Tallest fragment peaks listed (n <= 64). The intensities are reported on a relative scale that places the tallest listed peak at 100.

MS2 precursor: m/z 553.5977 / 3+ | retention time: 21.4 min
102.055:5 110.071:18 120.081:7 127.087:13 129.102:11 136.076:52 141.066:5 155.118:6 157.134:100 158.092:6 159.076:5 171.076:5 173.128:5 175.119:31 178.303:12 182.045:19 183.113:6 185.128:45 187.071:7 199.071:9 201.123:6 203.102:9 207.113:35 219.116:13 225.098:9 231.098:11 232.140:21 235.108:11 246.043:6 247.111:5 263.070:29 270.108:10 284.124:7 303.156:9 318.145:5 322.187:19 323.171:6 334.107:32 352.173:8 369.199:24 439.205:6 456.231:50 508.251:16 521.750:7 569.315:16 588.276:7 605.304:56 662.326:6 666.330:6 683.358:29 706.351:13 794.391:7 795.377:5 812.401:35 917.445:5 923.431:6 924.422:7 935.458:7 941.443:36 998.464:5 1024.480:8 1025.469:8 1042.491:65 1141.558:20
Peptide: ALADM(+15.99)VTEENLSHGR
ID confidence: firm, 99%
Other possibilities: none in contention
Modifications: oxidation on M5
Molecular formula: C67H111N21O26S
Calculated mass: 1657.7730 Da
Precursor mass error: -1.0 ppm
Protein match: Malic enzyme (O3P69_009374, A0AAW0SV84)
Taxon: Scylla paramamosain
Stretches of unproven order: A1-L2, A3-M5
Assignments:
102.055 5 immonium E
110.071 18 immonium H
120.081 7 ?
127.087 13 ?
129.102 11 ?
136.076 52 ?
141.066 5 ?
155.118 6 ?
157.134 100 a2
158.092 6 y1-NH3
159.076 5 int(AD-CO)
171.076 5 ?
173.128 5 int(VT-CO)
175.119 31 y1
178.303 12 ?
182.045 19 ?
183.113 6 int(VT-H2O)
185.128 45 b2
187.071 7 int(AD)
199.071 9 ?
201.123 6 int(VT)
203.102 9 int(TE-CO)
207.113 35 ?
219.116 13 int(M(+15.99)V-CO)
225.098 9 int(SH)
231.098 11 int(TE)
232.140 21 y2
235.108 11 ?
246.043 6 ?
247.111 5 int(M(+15.99)V)
263.070 29 int(DM(+15.99))
270.108 10 ?
284.124 7 ?
303.156 9 ?
318.145 5 ?
322.187 19 ?
323.171 6 ?
334.107 32 int(ADM(+15.99))
352.173 8 y3-NH3
369.199 24 y3
439.205 6 y4-NH3
456.231 50 y4
508.251 16 ?
521.750 7 y9²⁺
569.315 16 y5
588.276 7 ?
605.304 56 ?
662.326 6 ?
666.330 6 y6-NH3
683.358 29 y6
706.351 13 ?
794.391 7 ?
795.377 5 y7-NH3
812.401 35 y7
917.445 5 ?
923.431 6 y8-H2O
924.422 7 y8-NH3
935.458 7 ?
941.443 36 y8
998.464 5 ?
1024.480 8 y9-H2O
1025.469 8 y9-NH3
1042.491 65 y9
1141.558 20 y10

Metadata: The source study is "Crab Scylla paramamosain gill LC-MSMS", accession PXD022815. The sample under study is from Scylla paramamosain. The digesting enzyme was trypsin. The instrument was Orbitrap Fusion Lumos, and the fragmentation method was HCD.